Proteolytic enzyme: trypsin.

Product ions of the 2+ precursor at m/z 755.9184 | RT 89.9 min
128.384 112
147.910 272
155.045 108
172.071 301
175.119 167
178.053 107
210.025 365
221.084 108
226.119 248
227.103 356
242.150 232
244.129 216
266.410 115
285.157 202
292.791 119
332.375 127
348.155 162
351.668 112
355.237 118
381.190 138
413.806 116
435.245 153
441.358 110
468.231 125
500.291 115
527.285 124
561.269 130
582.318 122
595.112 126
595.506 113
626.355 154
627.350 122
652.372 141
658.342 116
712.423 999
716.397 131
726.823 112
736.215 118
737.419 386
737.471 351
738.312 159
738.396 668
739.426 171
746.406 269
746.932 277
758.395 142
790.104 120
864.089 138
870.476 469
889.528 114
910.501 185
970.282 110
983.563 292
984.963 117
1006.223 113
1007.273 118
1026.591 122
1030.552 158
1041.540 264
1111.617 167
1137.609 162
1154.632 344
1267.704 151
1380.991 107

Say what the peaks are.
[(244.13, "y2"), (1030.55, "y9"), (172.07, "b2"), (285.16, "b3"), (582.32, "b6"), (910.50, "b9"), (1041.54, "b10"), (1154.63, "b11"), (1267.70, "b12"), (226.12, "y2-H2O"), (227.10, "y2-NH3"), (1111.62, "y10-H2O"), (155.05, "b2-NH3"), (1137.61, "b11-NH3"), (355.24, "LLQ internal"), (527.29, "PVTTQ internal")]

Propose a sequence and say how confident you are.
GNLPVTTQVMLLQP [99%]